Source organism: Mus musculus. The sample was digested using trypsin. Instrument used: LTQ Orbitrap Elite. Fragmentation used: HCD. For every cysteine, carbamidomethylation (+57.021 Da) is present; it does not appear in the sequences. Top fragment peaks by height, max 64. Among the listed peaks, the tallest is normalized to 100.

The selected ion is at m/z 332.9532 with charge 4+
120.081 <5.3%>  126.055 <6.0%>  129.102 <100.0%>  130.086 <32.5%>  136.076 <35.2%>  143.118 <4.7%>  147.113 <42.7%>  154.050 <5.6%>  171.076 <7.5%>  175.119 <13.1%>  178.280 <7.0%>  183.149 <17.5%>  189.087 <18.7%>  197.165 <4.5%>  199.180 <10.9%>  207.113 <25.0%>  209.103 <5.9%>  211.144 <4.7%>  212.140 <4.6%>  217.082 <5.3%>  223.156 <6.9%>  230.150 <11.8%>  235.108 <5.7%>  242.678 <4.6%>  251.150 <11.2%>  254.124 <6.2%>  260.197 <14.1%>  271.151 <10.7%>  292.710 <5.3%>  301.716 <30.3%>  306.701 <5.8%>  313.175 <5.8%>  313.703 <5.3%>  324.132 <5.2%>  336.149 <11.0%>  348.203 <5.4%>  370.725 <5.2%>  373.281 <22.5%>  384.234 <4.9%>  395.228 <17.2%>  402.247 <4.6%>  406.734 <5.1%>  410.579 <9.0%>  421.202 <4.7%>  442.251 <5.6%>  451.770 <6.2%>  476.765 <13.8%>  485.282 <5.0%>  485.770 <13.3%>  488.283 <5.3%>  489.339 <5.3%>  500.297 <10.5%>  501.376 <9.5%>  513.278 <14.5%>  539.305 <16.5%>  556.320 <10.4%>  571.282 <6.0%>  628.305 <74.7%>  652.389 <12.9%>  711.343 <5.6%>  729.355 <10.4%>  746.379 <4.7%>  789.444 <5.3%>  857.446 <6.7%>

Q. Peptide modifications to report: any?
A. No, there is none to report.

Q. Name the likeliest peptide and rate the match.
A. VGGRLEDTKLIK
ID confidence: near certain

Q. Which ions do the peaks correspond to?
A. {"a2": 129.10, "y1-NH3": 130.09, "y1": 147.11, "y4-NH3²⁺": 242.68, "y2": 260.20, "int. GGR": 271.15, "y5-H2O²⁺": 292.71, "y5²⁺": 301.72, "y3": 373.28, "int. GGRL": 384.23, "y11³⁺": 410.58, "y4": 501.38}

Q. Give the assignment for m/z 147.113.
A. The ion y1 accounts for m/z 147.113: the last residue (K), charge 1+.

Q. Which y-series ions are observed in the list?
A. y1, y2, y3, y4, y5 and y11.

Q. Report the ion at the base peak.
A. m/z 129.102, ion a2, the first 2 residues (VG), charge 1+, minus CO.